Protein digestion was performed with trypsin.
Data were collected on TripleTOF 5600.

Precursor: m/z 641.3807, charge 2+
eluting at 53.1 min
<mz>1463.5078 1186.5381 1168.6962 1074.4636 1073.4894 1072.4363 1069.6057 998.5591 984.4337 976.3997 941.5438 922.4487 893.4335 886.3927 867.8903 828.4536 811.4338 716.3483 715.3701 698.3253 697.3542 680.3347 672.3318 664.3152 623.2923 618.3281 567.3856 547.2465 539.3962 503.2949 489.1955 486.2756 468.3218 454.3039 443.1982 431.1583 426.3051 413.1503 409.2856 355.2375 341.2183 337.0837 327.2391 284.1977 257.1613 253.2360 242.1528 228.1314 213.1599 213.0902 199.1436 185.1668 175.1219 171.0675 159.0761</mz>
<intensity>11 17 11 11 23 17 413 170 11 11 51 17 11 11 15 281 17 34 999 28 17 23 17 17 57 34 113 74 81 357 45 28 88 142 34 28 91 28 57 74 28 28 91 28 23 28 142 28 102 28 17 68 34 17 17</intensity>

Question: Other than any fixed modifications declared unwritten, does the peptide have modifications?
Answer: None to report.

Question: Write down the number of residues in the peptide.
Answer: Number of residues: 13.

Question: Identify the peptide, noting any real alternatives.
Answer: LVAGLIPDAGTVR
Posterior probability: 99%
Could also be: none close

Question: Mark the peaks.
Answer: y1+ +R (175.1219), y5+ (503.2949), y6+ +D (618.3281), y7+ +P (715.3701), y8+ +I (828.4536), y9+ +L (941.5438), y10+ +G (998.5591), y11+ +A (1069.6057), b2+ +LV (213.1599), b3+ +A (284.1977), b4+ +G (341.2183), b5+ +L (454.3039), b6+ +I (567.3856), y2-NH3+ (257.1613), y5-NH3+ (486.2756), y7-H2O+ (697.3542), y8-NH3+ (811.4338), a2+ (185.1668), a5+ (426.3051), a6+ (539.3962), internal-GT (159.0761), internal-AGL (242.1528), internal-AGLI (355.2375)

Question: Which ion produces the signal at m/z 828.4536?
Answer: The peak at m/z 828.4536 is y8+: the last 8 residues (IPDAGTVR), charge 1+.

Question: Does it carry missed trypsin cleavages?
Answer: It has none.

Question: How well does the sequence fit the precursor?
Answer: The calculated m/z is 641.3799, so the error is +1.3 ppm.

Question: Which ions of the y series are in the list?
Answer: y1, y5, y6, y7, y8, y9, y10 and y11.